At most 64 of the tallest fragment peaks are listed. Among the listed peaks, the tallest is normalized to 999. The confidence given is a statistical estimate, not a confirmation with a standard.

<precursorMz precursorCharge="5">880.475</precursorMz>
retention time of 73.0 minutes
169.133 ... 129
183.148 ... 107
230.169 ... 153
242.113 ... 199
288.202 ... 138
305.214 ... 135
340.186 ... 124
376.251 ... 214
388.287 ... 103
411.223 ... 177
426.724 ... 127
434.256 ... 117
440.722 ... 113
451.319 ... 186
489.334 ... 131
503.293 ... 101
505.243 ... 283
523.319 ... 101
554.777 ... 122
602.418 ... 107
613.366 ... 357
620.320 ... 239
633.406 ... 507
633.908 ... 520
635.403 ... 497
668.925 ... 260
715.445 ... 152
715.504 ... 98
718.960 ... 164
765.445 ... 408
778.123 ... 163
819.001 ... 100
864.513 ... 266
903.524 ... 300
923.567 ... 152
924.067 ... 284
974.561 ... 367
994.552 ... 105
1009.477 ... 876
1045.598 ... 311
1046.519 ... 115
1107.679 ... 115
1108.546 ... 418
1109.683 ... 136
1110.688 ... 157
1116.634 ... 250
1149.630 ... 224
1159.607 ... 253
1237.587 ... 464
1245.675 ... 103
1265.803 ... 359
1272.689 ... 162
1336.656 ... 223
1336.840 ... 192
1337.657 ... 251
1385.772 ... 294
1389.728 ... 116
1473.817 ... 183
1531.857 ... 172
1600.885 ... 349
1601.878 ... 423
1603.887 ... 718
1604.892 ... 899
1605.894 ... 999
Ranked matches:
- [+304.2071]-EEGPYEVEVTYDGVPVPGSPFPLEAVAPTK[+304.2071]PSK[+304.2071] | 0.90
Theoretical neutral mass: 4397.3504 Da | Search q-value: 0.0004 | Protein: Filamin-A (FLNA, P21333) | Residues: 1037-1069 | Protein's organism: Homo sapiens
Fragment assignments: 1009.48 is b6, 633.91 is y6^2 iso1, 633.41 is y6^2, 635.40 is y3, 1237.59 is b8, 1108.55 is b7, 1265.80 is y6, 924.07 is y12^2 iso1, 668.93 is y7^2, 1337.66 is b9 iso1, 620.32 is b3, 1336.66 is b9, 242.11 is internal-PGS, 1336.84 is y7, 451.32 is y1, 411.22 is internal-PLEA, 1531.86 is y24^2, 923.57 is y12^2, 305.21 is intact tag, 340.19 is internal-PLE, 434.26 is b1

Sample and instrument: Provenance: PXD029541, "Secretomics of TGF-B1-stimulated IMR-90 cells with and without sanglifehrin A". Species of origin: Homo sapiens. Conditioned medium (secretome) of IMR-90 fibroblasts; trypsin digestion, TMT labelling, pooling and fractionation; LC-MS/MS on an Orbitrap Fusion Lumos. Sample conditions: strain: IMR-90; material: lung fibroblast culture supernatant (secretome); method: TMT multiplexed, Orbitrap Fusion Lumos; extract: tryptic peptides. Digest: trypsin.